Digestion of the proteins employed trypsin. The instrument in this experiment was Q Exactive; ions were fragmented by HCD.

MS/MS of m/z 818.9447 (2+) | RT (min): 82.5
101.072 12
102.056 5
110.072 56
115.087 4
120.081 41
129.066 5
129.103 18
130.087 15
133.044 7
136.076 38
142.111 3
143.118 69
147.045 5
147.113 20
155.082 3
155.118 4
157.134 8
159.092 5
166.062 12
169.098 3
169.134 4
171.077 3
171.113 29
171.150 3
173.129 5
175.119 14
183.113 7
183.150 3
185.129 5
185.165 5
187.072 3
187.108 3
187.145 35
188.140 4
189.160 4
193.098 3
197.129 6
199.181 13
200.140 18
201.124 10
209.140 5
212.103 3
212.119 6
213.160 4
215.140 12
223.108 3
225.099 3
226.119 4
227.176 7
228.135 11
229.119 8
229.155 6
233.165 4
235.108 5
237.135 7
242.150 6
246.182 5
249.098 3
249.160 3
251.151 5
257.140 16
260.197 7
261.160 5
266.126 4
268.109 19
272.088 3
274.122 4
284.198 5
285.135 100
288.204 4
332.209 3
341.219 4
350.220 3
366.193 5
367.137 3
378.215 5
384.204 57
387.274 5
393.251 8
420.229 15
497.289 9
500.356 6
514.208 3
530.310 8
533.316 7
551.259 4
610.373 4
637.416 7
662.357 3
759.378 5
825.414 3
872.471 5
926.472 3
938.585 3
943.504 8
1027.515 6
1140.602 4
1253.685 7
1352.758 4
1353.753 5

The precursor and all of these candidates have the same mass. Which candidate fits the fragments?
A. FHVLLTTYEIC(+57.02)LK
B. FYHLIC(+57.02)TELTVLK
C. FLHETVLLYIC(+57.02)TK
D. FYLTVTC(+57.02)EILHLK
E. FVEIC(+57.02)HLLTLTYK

Best fit: A

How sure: 0.99
Peak annotations:
immonium E 102.056
immonium H 110.072
immonium F 120.081
y1-H2O 129.103
y1-NH3 130.087
immonium C(cam) 133.044
immonium Y 136.076
y1 147.113
int VL-CO 185.165
int LT-CO 187.145
int LT-H2O 197.129
int LL-CO 199.181
int HV-CO 209.140
int VL 213.160
int LT 215.140
int LL 227.176
int HV 237.135
a2 257.140
y2 260.197
int IC(+57.02) 274.122
b2 285.135
int HVL 350.220
b3-H2O 366.193
b3 384.204
y3 420.229
b4 497.289
y4 533.316
b5 610.373
y5 662.357
y6 825.414
y7 926.472
y8 1027.515
y9 1140.602
y10 1253.685
y11 1352.758
y11 isotope 1353.753